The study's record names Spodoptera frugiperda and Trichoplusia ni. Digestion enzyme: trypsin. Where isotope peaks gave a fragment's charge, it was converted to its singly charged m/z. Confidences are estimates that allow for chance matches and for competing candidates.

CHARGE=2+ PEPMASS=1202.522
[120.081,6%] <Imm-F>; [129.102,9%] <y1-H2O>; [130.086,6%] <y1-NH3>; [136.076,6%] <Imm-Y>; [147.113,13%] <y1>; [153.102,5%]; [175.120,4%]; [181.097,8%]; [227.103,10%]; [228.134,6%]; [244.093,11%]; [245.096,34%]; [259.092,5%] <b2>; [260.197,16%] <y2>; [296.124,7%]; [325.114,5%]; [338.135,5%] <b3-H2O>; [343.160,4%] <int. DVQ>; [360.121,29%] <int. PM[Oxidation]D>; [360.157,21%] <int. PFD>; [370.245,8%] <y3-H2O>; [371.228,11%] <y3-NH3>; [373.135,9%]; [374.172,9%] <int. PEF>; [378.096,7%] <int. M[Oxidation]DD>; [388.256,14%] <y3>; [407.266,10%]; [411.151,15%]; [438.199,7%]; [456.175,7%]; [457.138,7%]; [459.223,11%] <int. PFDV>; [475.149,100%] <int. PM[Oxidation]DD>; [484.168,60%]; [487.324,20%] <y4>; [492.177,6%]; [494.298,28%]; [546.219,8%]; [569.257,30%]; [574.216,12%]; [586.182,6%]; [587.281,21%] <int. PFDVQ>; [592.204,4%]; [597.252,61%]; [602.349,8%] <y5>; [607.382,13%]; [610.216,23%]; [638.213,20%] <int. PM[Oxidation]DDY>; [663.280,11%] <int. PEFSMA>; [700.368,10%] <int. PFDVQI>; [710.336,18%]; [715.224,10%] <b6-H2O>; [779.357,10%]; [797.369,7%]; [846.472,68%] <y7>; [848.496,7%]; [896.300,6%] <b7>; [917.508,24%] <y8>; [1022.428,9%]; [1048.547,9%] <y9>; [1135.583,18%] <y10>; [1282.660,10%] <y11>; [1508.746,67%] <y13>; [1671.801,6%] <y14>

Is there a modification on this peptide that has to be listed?
Yes. To be listed: oxidation on M4.

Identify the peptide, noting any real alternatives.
{"EEPM[Oxidation]DDYPEFSMAPFDVQIK": "near certain, 99%"}